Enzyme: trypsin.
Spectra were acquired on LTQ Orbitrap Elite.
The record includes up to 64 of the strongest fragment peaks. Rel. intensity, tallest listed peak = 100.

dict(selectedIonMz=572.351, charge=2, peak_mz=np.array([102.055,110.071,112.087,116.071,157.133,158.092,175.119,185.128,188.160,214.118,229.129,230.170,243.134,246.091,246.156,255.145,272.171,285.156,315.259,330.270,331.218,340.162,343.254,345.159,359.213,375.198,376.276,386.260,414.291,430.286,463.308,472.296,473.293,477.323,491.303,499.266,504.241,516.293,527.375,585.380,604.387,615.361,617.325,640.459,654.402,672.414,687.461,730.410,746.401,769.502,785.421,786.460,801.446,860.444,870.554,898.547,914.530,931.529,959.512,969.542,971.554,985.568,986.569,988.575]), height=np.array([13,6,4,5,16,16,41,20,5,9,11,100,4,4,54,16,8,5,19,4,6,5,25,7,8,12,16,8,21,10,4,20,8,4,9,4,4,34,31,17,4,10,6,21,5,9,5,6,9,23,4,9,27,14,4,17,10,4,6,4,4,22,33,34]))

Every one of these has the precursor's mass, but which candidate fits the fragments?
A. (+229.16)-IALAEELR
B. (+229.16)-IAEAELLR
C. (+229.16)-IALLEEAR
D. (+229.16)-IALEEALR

Option C.

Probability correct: 0.98
Interpreted peaks: 175.119 y1+ | 246.156 y2+ | 375.198 y3+ | 504.241 y4+ | 617.325 y5+ | 730.410 y6+ | 801.446 y7+ | 343.254 b1+ | 414.291 b2+ | 527.375 b3+ | 640.459 b4+ | 769.502 b5+ | 898.547 b6+ | 158.092 y1-NH3+ | 229.129 y2-NH3+ | 315.259 a1+ | 870.554 a6+ | 102.055 imm E | 112.087 imm R-NH3 | 230.170 tag ion